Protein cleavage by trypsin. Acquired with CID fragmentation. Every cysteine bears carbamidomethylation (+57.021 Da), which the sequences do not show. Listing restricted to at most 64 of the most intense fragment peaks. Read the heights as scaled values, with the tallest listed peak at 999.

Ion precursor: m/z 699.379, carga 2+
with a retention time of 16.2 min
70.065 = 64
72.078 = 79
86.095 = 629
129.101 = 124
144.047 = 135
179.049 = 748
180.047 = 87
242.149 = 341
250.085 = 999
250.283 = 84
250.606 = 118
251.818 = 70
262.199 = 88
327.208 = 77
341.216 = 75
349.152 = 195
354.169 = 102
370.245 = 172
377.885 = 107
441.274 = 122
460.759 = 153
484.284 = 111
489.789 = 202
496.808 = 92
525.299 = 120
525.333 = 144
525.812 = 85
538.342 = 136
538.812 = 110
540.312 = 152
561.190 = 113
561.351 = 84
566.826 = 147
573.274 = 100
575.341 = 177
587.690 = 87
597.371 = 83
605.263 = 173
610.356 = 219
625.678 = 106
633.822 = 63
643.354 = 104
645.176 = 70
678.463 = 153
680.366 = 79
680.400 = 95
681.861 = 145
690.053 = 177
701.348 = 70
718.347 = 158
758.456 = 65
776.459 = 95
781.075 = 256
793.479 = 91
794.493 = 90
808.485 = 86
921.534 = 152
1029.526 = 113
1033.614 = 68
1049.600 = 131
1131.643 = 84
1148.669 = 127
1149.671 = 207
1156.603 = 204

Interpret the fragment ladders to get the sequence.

The neutral mass of the precursor (m/z 699.379, 2+) is 1396.743 Da.

Beginning at water plus a proton (19.018), read the y ions from the C-terminus:
y1 179.049: +160.031 = C(+57.02)
y2 250.085: +71.036 = A
y3 349.152: +99.067 = V
y5 605.263: +256.111 = a gap consistent with Q + Q
y6 718.347: +113.084 = L/I
y? 1156.603: +438.256 = a stretch of undetermined residues
Step from the last y ion to MH+: 241.15 = possibly L/I + Q (order not shown)

b ions in order from the N-terminus, measured from a proton (1.007):
b2 242.149: +241.142 = possibly L/I + Q (order not shown)
b3 370.245: +128.096 = K
b4 484.284: +114.039 = N
b6 680.400: +196.116 = possibly P + V (order not shown)
b7 793.479: +113.079 = L/I
b8 921.534: +128.055 = Q
b9 1049.600: +128.066 = Q
b10 1148.669: +99.069 = V
The gap from the last b ion to the whole peptide (MH+, less water) is 231.07, which corresponds to possibly A + C(+57.02) (order not shown)

Sequence with mass gaps: [gap 241.142]KN[gap 196.116]LQQVAC. Read L as L or I.

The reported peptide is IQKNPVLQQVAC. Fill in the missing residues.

IQ weighs 241.143, for the gap of 241.142.
PV weighs 196.121, for the gap of 196.116.
The peptide's calculated mass is 1396.750 Da.

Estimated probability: 99%
Peak assignments:
- 250.085: y2
- 179.049: y1
- 86.095: imm(L/I)
- 242.149: b2
- 610.356: b11 2+
- 1156.603: y10
- 349.152: y3
- 605.263: y5
- 370.245: b3
- 718.347: y6
- 921.534: b8
- 1049.600: b9
- 1148.669: b10
- 525.299: b9 2+
- 484.284: b4
- 680.400: b6
- 776.459: b7-NH3
- 793.479: b7
- 1131.643: b10-NH3
- 72.078: imm(V)
- 341.216: internal-VLQ
- 70.065: imm(P)